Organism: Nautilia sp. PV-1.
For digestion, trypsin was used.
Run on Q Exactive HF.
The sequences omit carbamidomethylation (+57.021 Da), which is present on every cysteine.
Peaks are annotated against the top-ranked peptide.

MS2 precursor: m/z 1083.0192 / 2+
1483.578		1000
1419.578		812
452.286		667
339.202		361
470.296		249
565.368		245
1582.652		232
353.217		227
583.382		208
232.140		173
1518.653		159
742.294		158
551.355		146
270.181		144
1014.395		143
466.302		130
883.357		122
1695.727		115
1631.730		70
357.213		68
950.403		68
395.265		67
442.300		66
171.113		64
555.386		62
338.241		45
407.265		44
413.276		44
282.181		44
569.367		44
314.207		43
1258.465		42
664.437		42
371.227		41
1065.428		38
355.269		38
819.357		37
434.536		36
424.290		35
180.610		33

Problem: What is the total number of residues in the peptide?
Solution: Its length is 19 residues.

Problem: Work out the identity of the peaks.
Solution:
mz,ion
232.140,y2
883.357,y7
1014.395,y8
1258.465,y10
1483.578,y12
742.294,y12^2
1582.652,y13
1695.727,y14
171.113,b2
270.181,b3
357.213,b4
470.296,b5
583.382,b6
819.357,y7-64
950.403,y8-64
1065.428,y9-64
1419.578,y12-64
1518.653,y13-64
1631.730,y14-64
339.202,b4-18
452.286,b5-18
565.368,b6-18
664.437,b7-18
442.300,a5
555.386,a6
314.207,internal-SII
413.276,internal-IVSI

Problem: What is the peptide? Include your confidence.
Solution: GIVSIIVPQEDMPYM(+15.99)EDGR
Probability correct: 98%

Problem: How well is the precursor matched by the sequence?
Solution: We calculate m/z 1083.0163, so the error is +2.7 ppm.

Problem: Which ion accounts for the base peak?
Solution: m/z 1483.578 is assigned as y12, that is, the last 12 residues (PQEDMPYMEDGR), charge 1+.